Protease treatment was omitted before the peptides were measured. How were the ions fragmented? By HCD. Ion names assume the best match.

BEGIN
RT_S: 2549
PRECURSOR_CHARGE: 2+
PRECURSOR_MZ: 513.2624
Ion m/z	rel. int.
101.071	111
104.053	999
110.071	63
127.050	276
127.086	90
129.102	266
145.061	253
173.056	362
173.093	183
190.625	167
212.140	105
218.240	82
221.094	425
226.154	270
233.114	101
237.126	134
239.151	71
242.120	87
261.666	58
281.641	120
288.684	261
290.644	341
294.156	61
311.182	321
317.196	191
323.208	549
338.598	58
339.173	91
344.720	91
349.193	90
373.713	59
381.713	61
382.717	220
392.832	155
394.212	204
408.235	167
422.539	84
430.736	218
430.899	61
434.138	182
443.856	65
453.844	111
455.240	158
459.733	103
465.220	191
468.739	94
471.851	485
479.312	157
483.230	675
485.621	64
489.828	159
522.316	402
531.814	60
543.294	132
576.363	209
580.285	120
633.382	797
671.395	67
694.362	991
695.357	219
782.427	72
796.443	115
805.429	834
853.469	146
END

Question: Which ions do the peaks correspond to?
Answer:
ion	m/z
y2	221.094
y3	349.193
y5	543.294
y7	796.443
y8	853.469
b2	173.056
b5	483.230
b5²⁺	242.120
b6	580.285
b6²⁺	290.644
b7²⁺	339.173
b8	805.429
b9²⁺	468.739
b5-H2O	465.220
b5-H2O²⁺	233.114
b6-H2O²⁺	281.641
b8-H2O²⁺	394.212
b9-H2O²⁺	459.733
a2	145.061
internal GPR	311.182
internal PPK	323.208
internal GPRP	408.235
internal PRPPK	576.363
Imm-M	104.053

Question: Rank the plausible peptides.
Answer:
1) GDGPRPPKMA | 0.99

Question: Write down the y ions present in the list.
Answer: y2, y3, y5, y7 and y8.

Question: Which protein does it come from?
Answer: ATP-dependent RNA helicase A (DHX9, Q08211), residues 1156 to 1165.

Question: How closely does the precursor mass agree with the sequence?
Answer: Against the calculated m/z of 513.2635, the error is -2.1 ppm.